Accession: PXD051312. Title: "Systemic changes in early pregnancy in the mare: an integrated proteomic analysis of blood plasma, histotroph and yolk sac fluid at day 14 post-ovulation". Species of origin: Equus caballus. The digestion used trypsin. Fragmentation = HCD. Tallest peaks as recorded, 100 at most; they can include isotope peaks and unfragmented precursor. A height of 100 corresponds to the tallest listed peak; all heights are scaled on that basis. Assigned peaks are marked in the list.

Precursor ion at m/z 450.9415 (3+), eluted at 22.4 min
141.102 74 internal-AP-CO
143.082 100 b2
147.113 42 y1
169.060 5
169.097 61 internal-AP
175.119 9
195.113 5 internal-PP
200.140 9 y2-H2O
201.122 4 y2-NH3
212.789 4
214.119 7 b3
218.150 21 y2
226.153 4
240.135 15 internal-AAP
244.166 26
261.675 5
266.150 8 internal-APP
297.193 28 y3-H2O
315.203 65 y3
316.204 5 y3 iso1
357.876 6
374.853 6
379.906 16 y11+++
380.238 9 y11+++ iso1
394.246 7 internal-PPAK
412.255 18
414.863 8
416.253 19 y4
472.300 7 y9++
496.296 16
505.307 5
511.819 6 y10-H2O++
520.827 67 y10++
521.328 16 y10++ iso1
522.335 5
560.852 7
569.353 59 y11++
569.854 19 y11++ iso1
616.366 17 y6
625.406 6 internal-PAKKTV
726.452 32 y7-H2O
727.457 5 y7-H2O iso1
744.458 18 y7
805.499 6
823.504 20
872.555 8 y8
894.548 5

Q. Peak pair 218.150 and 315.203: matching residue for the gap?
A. Gap 97.053: proline (P), residue mass 97.053.

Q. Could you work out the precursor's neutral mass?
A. Using (m/z − 1.00728) × 3, the mass is 1349.803 Da.

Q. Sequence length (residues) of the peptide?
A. 14 residues in total.

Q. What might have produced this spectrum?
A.
- AAAPPAKKTVTPAK, probability 0.99